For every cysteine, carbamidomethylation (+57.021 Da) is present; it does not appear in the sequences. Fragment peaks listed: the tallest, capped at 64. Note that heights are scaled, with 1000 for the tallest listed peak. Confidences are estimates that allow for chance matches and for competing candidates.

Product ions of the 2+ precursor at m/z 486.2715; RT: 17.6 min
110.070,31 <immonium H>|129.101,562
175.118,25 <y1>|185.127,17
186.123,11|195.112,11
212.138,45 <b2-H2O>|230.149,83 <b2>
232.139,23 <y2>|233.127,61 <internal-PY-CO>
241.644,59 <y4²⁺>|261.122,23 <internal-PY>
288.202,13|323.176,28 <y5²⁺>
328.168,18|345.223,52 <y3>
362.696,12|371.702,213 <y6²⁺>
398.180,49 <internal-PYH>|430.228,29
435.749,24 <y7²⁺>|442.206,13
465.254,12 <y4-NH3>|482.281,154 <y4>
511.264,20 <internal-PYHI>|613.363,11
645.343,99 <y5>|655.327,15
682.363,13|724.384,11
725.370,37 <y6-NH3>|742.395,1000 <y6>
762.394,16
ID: TKPYHIGR
ID confidence: very strong
Error: -6.6 ppm
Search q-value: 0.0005
Source protein: Transcriptional regulator, XRE family (Fjoh_1284, A5FKF6)
Residues: 5-12

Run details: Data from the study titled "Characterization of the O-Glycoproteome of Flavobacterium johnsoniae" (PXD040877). Organism of origin: Flavobacterium johnsoniae UW101. Experimental condition: strain: UW101; material: soluble fraction; extract: SDS-PAGE gel bands, trypsin digest. Cleaved with trypsin. The experiment used Orbitrap Fusion Lumos as its mass spectrometer.